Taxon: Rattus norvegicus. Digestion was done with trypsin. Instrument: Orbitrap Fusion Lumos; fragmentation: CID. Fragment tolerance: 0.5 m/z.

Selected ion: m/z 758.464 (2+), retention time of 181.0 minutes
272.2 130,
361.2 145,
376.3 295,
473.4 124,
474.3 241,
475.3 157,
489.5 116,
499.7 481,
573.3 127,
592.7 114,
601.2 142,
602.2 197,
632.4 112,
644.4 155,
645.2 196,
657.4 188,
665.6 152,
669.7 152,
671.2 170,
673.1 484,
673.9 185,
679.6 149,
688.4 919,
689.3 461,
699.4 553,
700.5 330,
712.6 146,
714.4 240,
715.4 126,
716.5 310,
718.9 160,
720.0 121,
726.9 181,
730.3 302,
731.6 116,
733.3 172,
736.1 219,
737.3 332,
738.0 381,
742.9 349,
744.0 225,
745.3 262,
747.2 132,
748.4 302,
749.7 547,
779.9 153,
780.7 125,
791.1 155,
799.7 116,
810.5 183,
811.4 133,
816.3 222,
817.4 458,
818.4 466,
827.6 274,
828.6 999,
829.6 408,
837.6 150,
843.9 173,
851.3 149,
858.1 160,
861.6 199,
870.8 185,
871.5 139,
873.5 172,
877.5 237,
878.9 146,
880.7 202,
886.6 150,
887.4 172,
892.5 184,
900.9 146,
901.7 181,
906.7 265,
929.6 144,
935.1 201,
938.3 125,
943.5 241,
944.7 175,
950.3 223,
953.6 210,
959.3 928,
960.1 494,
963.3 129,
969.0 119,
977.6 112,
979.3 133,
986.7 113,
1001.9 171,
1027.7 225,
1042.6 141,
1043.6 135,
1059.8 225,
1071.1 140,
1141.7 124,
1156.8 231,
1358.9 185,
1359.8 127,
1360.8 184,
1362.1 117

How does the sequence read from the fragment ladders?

Neutral mass 1514.913 Da (precursor m/z 758.464, 2+).

y series, read from the C-terminus, beginning at water plus a proton (19.018):
y1 376.3: +357.3 = K(+229.16)
y2 489.5: +113.2 = L/I
y4 699.4: +209.9 = a gap consistent with L/I + P
y5 828.6: +129.2 = E
y6 943.5: +114.9 = D
y7 1042.6: +99.1 = V
Delta mass, final y ion to intact peptide (MH+): 473.3 = a gap consistent with D + E, or F + P, or L/I + M, or M(+15.99) + P, after taking off the terminal +229.16

b fragments, read from the N-terminus, starting with one proton (1.007):
b1 361.2: +360.2 = M with the terminal +229.16
b2 474.3: +113.1 = L/I
b3 573.3: +99.0 = V
b4 688.4: +115.1 = D
b5 817.4: +129.0 = E

Result: [TMT6plex]-MLVDE[209.9 Da]LK[TMT6plex], incomplete where a mass is shown. Each L may be isoleucine.

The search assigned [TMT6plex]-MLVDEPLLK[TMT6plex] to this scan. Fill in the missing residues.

209.9 = PL (calculated 210.137)
The whole peptide comes to 1514.915 Da, against 1514.913 measured.

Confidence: very high, 99%
Peak assignments: 361.2 (b1) | 376.3 (y1) | 474.3 (b2) | 489.5 (y2) | 573.3 (b3) | 688.4 (b4) | 689.3 (b4 iso1) | 699.4 (y4) | 700.5 (y4 iso1) | 749.7 (prec-H2O++) | 810.5 (y5-H2O) | 817.4 (b5) | 828.6 (y5) | 829.6 (y5 iso1) | 943.5 (y6) | 944.7 (y6 iso1) | 1042.6 (y7)